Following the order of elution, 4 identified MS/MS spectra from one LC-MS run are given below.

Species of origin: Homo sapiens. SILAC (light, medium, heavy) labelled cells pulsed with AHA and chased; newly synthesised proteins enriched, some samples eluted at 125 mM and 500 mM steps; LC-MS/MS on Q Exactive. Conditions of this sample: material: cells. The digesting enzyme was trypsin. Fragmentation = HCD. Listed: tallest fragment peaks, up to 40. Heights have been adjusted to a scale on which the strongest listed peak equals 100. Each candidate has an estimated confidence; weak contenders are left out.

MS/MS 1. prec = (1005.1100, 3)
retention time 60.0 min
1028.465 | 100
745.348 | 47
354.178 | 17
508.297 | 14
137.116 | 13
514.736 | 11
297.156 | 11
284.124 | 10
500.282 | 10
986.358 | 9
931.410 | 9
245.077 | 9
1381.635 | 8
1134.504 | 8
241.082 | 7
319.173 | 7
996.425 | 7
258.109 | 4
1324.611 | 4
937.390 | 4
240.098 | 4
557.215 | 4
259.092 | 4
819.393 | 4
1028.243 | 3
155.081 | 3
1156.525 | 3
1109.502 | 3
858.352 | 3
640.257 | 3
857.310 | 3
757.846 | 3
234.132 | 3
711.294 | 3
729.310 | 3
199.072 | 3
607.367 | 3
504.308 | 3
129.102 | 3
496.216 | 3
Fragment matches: {"319.173": "y(3)", "745.348": "y(7)", "931.410": "y(9)", "1028.465": "y(10)", "514.736": "y(10)++", "1156.525": "y(11)", "1324.611": "y(13)", "1381.635": "y(14)", "258.109": "b(2)", "240.098": "b(2)-H2O", "241.082": "b(2)-NH3", "557.215": "b(5)-H2O", "729.310": "b(7)-H2O", "858.352": "b(8)-H2O", "155.081": "GP internal", "284.124": "EGP internal", "297.156": "PAQ internal", "354.178": "GPAQ internal"}
Assignment: EQSETTAEGGQGQAQEGPAQPGEPEAEGSR isolated at M+1
Certainty: 85%
Monoisotopic mass: 3011.2977 Da

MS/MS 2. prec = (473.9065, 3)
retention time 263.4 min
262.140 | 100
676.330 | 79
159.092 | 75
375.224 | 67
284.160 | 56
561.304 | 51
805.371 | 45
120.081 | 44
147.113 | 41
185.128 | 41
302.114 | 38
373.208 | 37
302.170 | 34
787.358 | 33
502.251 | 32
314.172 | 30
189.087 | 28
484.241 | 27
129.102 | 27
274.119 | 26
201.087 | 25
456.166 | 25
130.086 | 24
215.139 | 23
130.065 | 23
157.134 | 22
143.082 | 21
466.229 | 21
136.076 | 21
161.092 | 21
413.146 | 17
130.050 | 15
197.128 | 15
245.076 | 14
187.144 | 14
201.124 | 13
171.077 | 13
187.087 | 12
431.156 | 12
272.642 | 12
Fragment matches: {"147.113": "y(1)", "262.140": "y(2)", "375.224": "y(3)", "561.304": "y(4)", "676.330": "y(5)", "805.371": "y(6)", "189.087": "b(2)", "302.170": "b(3)", "373.208": "b(4)", "502.251": "b(5)", "129.102": "y(1)-H2O", "130.086": "y(1)-NH3", "272.642": "y(4)-NH3++", "787.358": "y(6)-H2O", "171.077": "b(2)-H2O", "284.160": "b(3)-H2O", "484.241": "b(5)-H2O", "161.092": "a(2)", "157.134": "LA-CO internal", "185.128": "LA internal", "187.144": "TL-CO internal", "197.128": "TL-H2O internal", "201.087": "AE internal", "215.139": "TL internal", "245.076": "ED internal", "274.119": "DW-CO internal", "302.114": "DW internal", "314.172": "LAE internal", "413.146": "EDW-H2O internal", "431.156": "EDW internal", "159.092": "immonium W"}
Assignment: STLAEIEDWLDK
Certainty: 99%
Monoisotopic mass: 1418.6929 Da

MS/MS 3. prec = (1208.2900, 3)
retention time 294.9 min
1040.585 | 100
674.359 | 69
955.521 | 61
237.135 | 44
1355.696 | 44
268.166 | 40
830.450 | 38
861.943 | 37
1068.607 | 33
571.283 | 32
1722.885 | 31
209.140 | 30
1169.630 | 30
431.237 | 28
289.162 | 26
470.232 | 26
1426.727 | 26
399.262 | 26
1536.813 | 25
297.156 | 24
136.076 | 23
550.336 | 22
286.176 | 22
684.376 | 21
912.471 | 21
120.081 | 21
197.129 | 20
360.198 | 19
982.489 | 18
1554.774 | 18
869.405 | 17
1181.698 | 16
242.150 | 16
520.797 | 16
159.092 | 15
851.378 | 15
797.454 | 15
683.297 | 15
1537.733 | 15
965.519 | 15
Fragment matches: {"289.162": "y(3)", "360.198": "y(4)", "431.237": "y(5)", "674.359": "y(8)", "830.450": "y(10)", "1040.585": "y(12)", "520.797": "y(12)++", "1169.630": "y(13)", "1355.696": "y(15)", "1426.727": "y(16)", "1722.885": "y(19)", "861.943": "y(19)++", "912.471": "y(20)++", "869.405": "b(8)", "982.489": "b(9)", "242.150": "LQ internal", "268.166": "PLG internal", "297.156": "PAQ internal", "136.076": "immonium Y"}
Assignment: GLDYYTGVIYEAVLLQTPAQAGEEPLGVGSVAAGGR isolated at M+1
Certainty: 85%
Monoisotopic mass: 3620.8362 Da

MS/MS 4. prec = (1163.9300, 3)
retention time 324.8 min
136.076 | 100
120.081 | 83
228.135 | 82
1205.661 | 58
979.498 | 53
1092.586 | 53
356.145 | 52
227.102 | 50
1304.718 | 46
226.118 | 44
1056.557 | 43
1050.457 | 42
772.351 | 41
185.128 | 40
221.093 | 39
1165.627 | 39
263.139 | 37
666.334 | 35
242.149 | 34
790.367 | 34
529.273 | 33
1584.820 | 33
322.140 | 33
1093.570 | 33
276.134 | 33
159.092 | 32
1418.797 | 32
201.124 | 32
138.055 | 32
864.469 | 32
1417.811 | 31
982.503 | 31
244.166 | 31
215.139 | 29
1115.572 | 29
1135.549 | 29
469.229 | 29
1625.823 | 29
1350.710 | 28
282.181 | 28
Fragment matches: {"529.273": "y(5)", "666.334": "y(6)", "864.469": "y(8)", "979.498": "y(9)", "1092.586": "y(10)", "1205.661": "y(11)", "1304.718": "y(12)", "1417.811": "y(13)", "1115.572": "y(21)++", "1350.710": "y(25)++", "1584.820": "y(29)++", "221.093": "b(2)", "322.140": "b(3)", "790.367": "b(7)", "772.351": "b(7)-H2O", "227.102": "PE internal", "356.145": "PEE internal", "469.229": "PEEL internal", "136.076": "immonium Y"}
Assignment: YGTPEELQ(deam)ELVDTAHSMGIIVLLDVVHSHASK
Certainty: 85%
Monoisotopic mass: 3488.7497 Da